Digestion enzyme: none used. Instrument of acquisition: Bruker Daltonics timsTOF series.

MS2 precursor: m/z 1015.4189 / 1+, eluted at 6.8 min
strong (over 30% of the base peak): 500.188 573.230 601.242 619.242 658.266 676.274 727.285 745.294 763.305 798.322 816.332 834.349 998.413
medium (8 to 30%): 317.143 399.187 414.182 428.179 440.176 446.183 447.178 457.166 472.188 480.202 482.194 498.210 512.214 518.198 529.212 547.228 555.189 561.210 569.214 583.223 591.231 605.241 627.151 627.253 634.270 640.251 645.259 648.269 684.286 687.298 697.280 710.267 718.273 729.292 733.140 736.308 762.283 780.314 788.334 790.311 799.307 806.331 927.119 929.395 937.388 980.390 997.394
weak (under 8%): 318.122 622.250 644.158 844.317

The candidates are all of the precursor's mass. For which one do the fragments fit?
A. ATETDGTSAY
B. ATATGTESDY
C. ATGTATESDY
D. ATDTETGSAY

The answer is D. The b and y ions that match come to 5 for A, 1 for B, 1 for C and 7 for D.

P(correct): 0.99
Ion assignments: 816.332 -> b9-H2O; 601.242 -> b6-H2O; 676.274 -> b7; 834.349 -> b9; 745.294 -> b8-H2O; 763.305 -> b8; 619.242 -> b6; 500.188 -> b5-H2O; 658.266 -> b7-H2O; 998.413 -> precursor-NH3; 518.198 -> b5; 498.210 -> y5; 480.202 -> y5-H2O; 710.267 -> y7-H2O; 806.331 -> a9; 317.143 -> int. TGSA; 627.253 -> y6; 997.394 -> precursor-H2O; 648.269 -> a7; 318.122 -> int. TDT